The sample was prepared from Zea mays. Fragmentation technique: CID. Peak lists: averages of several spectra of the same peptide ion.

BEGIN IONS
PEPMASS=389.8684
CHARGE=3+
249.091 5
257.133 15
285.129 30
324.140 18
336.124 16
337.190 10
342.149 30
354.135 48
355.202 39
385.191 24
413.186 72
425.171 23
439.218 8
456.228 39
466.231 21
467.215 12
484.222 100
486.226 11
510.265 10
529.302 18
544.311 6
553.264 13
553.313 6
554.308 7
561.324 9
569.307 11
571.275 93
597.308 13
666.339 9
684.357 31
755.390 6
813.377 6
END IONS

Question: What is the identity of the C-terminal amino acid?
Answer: K, lysine.

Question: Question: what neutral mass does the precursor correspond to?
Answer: 1166.583 Da = 3 × (m/z − 1.00728).

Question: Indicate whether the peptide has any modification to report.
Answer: No reportable modification.

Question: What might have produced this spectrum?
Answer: HFGAALSEHAK - 0.99

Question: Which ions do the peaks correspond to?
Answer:
m/z 484.222: b5
m/z 571.275: y5
m/z 413.186: b4
m/z 354.135: internal SEH
m/z 456.228: a5
m/z 355.202: y3
m/z 342.149: b3
m/z 285.129: b2
m/z 385.191: a4
m/z 425.171: internal SEHA
m/z 466.231: y4-H2O
m/z 324.140: b3-H2O
m/z 336.124: internal SEH-H2O
m/z 257.133: a2
m/z 553.264: y5-H2O
m/z 597.308: b6
m/z 467.215: y4-NH3
m/z 569.307: a6
m/z 337.190: y3-H2O
m/z 755.390: y7
m/z 813.377: b8